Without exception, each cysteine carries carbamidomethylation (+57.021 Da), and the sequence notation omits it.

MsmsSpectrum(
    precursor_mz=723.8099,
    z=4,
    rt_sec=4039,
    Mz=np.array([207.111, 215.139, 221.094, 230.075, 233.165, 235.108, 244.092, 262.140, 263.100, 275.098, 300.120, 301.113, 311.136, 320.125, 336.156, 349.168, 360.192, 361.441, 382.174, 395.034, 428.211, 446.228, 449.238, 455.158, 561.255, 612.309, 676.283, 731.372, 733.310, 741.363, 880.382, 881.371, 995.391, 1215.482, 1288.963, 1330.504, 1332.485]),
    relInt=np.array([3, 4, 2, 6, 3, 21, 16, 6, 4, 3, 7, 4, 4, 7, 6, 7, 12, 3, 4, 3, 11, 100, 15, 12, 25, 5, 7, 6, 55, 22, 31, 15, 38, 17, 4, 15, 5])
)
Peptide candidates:
1. LTYAYFIGGDAGDAFDGYDFGDDPSDK (confidence 0.99)
Calculated monoisotopic mass: 2891.2086 Da
Precursor mass error: +0.6 ppm
Backbone bonds with an ion: 13 of 26
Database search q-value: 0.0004
From protein: Fibrinogen gamma chain (Fgg, Q8VCM7)
Residues: 301-327
Taxon: Mus musculus
Peak annotations:
mz,ion
207.111,internal-YA-CO
215.139,b2
221.094,internal-GY
235.108,internal-YA
244.092,internal-GDA
262.140,y2
300.120,internal-DPS
301.113,internal-GGDA
320.125,internal-FDG
336.156,internal-TYA
349.168,y3
360.192,b3-H2O
382.174,internal-AYF
428.211,y4-H2O
446.228,y4
449.238,b4
561.255,y5
612.309,b5
676.283,y6
733.310,y7
741.363,b6-H2O
880.382,y8
995.391,y9
1215.482,y11
1330.504,y12

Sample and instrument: Derived from Mus musculus. Conditions of this sample: material: plasma-derived exosomes; treatment: macrophage depletion. Digestion of the proteins employed trypsin. Note that the instrument was Q Exactive.